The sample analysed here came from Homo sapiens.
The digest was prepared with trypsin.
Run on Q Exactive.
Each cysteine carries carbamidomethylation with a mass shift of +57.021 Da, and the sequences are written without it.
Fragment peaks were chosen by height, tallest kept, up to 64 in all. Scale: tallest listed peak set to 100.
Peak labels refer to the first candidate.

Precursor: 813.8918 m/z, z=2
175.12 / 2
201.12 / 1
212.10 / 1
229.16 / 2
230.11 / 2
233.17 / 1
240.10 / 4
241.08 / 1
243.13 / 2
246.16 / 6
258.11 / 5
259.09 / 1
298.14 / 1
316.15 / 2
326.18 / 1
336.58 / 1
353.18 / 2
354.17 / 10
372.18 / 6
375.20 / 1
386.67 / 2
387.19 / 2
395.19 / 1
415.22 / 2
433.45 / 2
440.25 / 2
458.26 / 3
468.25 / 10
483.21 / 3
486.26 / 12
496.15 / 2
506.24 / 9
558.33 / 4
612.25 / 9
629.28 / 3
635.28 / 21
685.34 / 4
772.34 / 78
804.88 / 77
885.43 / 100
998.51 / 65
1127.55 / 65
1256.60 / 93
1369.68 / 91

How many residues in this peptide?
Length: 13 residues.

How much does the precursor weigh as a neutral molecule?
Take the m/z, subtract 1.00728, multiply what remains by 2, and you get 1625.769 Da.

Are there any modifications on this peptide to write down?
No, there is none to report.

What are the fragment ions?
{"y1 +R": 175.12, "y2 +A": 246.16, "y3 +E": 375.20, "y4 +M": 506.24, "y5 +E": 635.28, "y6 +H": 772.34, "y6++": 386.67, "y7 +L": 885.43, "y8 +I": 998.51, "y9 +E": 1127.55, "y10 +E": 1256.60, "y11 +L": 1369.68, "y11++": 685.34, "b2 +QE": 258.11, "b5 +LEE": 629.28, "b2-H2O": 240.10, "b2-NH3": 241.08, "b3-H2O": 353.18, "b3-NH3": 354.17, "b4-NH3": 483.21, "b5-NH3": 612.25, "a2": 230.11, "precursor-H2O++": 804.88, "EL internal": 243.13, "EE internal": 259.09, "ELE internal": 372.18}

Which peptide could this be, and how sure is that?
QELEEILHEMEAR
How sure: 0.99